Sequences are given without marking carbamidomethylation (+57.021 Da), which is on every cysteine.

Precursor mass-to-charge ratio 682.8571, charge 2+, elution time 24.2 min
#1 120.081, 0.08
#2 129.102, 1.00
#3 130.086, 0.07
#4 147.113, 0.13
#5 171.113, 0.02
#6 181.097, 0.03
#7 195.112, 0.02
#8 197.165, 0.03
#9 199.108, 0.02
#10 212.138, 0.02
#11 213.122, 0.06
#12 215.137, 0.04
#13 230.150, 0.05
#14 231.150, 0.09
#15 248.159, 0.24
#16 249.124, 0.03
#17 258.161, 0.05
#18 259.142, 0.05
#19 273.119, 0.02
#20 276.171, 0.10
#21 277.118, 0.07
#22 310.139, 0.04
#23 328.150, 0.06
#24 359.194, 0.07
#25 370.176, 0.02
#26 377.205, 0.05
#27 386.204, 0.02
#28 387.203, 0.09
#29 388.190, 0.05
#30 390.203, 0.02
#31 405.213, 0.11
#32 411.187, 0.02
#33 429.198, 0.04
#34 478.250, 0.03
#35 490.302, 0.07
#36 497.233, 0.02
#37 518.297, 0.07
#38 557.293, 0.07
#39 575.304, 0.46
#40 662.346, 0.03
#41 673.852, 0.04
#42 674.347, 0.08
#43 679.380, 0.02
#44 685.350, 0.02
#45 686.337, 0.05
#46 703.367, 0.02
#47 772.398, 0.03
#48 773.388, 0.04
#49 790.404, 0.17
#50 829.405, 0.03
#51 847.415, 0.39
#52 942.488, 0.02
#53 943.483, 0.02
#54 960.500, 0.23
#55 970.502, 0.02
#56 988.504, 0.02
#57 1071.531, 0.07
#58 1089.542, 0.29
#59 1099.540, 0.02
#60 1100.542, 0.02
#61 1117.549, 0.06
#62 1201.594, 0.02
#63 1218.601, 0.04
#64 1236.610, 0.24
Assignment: KFEIGSQPTETK - confident, 99%
PTMs: none; Precursor mass error: +1.0 ppm; Intensity explained: 93%; Residues whose order the peaks leave open: G5-S6
Fragment matches: y1 147.113 | y2 248.159 | y3 377.205 | y4 478.250 | y5 575.304 | y6 703.367 | y8 847.415 | y9 960.500 | y10 1089.542 | y11 1236.610 | b2 276.171 | b3 405.213 | b4 518.297 | b6 662.346 | b7 790.404 | b9 988.504 | b10 1117.549 | b11 1218.601 | y1-H2O 129.102 | y1-NH3 130.086 | y2-H2O 230.150 | y3-H2O 359.194 | y5-H2O 557.293 | y6-H2O 685.350 | y6-NH3 686.337 | y8-H2O 829.405 | y9-H2O 942.488 | y10-H2O 1071.531 | b2-H2O 258.161 | b2-NH3 259.142 | b3-H2O 387.203 | b3-NH3 388.190 | b7-H2O 772.398 | b7-NH3 773.388 | b9-H2O 970.502 | b10-H2O 1099.540 | a4 490.302 | precursor-H2O++ 673.852 | precursor-NH3++ 674.347 | int IG 171.113 | int PT-H2O 181.097 | int PT 199.108 | int FE-CO 249.124 | int GSQ 273.119 | int FE 277.118 | int PTE-H2O 310.139 | int PTE 328.150 | int IGSQ 386.204 | int FEI 390.203 | int PTET 429.198 | immonium F 120.081 | b10-H2O iso1 1100.542

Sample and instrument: Sample details: organism: Metallosphaera javensis and Candidatus Micrarchaeota ARM-1; material: whole cells; treatment: co-culture with symbiont ARM-1. The protein sample was treated with trypsin for digestion. Spectra were recorded on Orbitrap Exploris 480 using HCD fragmentation.